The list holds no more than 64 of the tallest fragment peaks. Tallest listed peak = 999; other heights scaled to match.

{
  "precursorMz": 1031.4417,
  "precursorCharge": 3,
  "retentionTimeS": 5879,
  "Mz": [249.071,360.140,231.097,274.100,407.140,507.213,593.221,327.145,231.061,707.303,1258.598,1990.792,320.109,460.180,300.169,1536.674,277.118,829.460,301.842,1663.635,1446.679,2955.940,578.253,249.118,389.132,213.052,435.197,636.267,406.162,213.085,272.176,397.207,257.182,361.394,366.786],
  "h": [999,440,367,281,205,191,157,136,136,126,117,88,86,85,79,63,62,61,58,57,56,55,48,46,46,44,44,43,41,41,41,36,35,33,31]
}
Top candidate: TEEFFATDDGEGAWDYRPEGILWSADD
Conf.: 90%
Modifications: none | Elemental formula: C138H186N32O50 | Monoisotopic mass: 3091.2996 Da | Bonds covered: 10 of 26 | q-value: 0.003 | Protein match: Dipeptidyl-peptidase V (SMACR_04565, A0A8S9A5Q7) | Species: Sordaria macrospora | Specificity: one end was not made by the enzyme
Peak identities: 249.071 -> y2 +DD | 320.109 -> y3 +A | 407.140 -> y4 +S | 593.221 -> y5 +W | 1258.598 -> y11 | 1536.674 -> y13 +DY | 231.097 -> b2 +TE | 360.140 -> b3 +E | 507.213 -> b4 +F | 1990.792 -> b17 | 231.061 -> y2-H2O | 389.132 -> y4-H2O | 213.085 -> b2-H2O | 636.267 -> b5-H2O | 707.303 -> b6-H2O | 272.176 -> internal-LW-CO | 274.100 -> internal-SAD | 277.118 -> internal-EF | 300.169 -> internal-LW | 397.207 -> internal-PEGI | 406.162 -> internal-EEF | 435.197 -> internal-DYR | 460.180 -> internal-WSAD

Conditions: Taxon: Sordaria macrospora. Sample details: strain: R19027 (wild type); genotype: wild type; genome: PRJNA391581; material: mycelium; time: 7 days; medium: BMM liquid medium; method: trypsin digestion, pH 8. Digestion protease: trypsin.